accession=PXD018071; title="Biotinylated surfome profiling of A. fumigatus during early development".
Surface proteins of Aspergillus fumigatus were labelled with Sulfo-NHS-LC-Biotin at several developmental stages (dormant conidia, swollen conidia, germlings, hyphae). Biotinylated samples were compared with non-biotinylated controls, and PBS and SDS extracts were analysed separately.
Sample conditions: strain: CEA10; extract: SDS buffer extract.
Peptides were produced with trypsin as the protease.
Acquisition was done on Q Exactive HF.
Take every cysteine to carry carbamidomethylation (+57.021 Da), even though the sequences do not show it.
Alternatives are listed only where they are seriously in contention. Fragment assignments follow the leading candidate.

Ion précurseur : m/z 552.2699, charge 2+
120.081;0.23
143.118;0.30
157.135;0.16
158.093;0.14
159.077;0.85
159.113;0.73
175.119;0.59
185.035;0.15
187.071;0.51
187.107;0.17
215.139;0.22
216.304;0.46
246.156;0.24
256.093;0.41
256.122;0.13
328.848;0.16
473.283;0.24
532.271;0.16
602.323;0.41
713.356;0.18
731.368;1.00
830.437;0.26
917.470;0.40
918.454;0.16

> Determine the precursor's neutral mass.
The value is 1102.525 Da, the product of (m/z − 1.00728) and 2.

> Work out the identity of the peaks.
m/z 175.119: y1 +R
m/z 246.156: y2 +A
m/z 473.283: y4 +NL
m/z 602.323: y5 +E
m/z 731.368: y6 +E
m/z 830.437: y7 +V
m/z 917.470: y8 +S
m/z 187.071: b2 +DA
m/z 158.093: y1-NH3
m/z 713.356: y6-H2O
m/z 256.093: b3-H2O
m/z 159.077: a2
m/z 159.113: internal SV-CO
m/z 187.107: internal SV

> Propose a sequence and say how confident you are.
- DASVEENLAR	almost certain, 99%

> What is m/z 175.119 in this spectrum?
Ion: y1. m/z: 175.119. Corresponds to the last residue (R), charge 1+.